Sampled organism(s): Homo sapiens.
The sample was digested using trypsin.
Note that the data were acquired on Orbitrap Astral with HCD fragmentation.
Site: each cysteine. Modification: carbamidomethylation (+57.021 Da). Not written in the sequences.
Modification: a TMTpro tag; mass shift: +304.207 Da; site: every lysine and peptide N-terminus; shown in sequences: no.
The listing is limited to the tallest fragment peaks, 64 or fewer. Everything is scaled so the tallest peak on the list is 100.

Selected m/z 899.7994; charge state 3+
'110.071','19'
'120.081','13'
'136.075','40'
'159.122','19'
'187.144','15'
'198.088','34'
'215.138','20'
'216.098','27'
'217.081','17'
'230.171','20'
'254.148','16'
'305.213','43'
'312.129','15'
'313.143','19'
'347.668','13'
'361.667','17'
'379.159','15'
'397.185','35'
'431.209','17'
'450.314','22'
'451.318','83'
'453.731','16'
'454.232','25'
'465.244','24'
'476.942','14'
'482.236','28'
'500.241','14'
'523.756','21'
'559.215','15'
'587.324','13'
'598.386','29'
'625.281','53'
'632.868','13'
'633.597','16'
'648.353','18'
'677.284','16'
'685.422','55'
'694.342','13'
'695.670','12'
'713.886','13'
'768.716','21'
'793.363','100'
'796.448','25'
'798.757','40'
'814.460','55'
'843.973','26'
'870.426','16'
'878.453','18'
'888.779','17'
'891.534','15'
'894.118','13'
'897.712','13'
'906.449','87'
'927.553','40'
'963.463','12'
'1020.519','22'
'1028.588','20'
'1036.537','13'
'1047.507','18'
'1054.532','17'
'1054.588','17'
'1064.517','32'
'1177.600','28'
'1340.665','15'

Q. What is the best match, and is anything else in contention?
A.
* CCPAIGTLYNTNTLESFK [0.99]

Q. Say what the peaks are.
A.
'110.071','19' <none>
'120.081','13' <immonium F>
'136.075','40' <immonium Y>
'159.122','19' <none>
'187.144','15' <int TL-CO>
'198.088','34' <int NT-H2O>
'215.138','20' <int TL>
'216.098','27' <int NT>
'217.081','17' <int ES>
'230.171','20' <none>
'254.148','16' <none>
'305.213','43' <whole tag>
'312.129','15' <none>
'313.143','19' <none>
'347.668','13' <none>
'361.667','17' <none>
'379.159','15' <int YNT>
'397.185','35' <none>
'431.209','17' <int TLES>
'450.314','22' <none>
'451.318','83' <y1>
'453.731','16' <none>
'454.232','25' <none>
'465.244','24' <b1>
'476.942','14' <none>
'482.236','28' <none>
'500.241','14' <none>
'523.756','21' <none>
'559.215','15' <none>
'587.324','13' <none>
'598.386','29' <y2>
'625.281','53' <b2>
'632.868','13' <none>
'633.597','16' <none>
'648.353','18' <none>
'677.284','16' <none>
'685.422','55' <y3>
'694.342','13' <none>
'695.670','12' <none>
'713.886','13' <none>
'768.716','21' <none>
'793.363','100' <b4>
'796.448','25' <y4-H2O>
'798.757','40' <none>
'814.460','55' <y4>
'843.973','26' <none>
'870.426','16' <none>
'878.453','18' <a5>
'888.779','17' <none>
'891.534','15' <none>
'894.118','13' <precursor-NH3+++>
'897.712','13' <none>
'906.449','87' <b5>
'927.553','40' <y5>
'963.463','12' <b6>
'1020.519','22' <none>
'1028.588','20' <y6>
'1036.537','13' <none>
'1047.507','18' <none>
'1054.532','17' <none>
'1054.588','17' <none>
'1064.517','32' <b7>
'1177.600','28' <b8>
'1340.665','15' <b9>

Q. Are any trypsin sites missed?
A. Count: 0.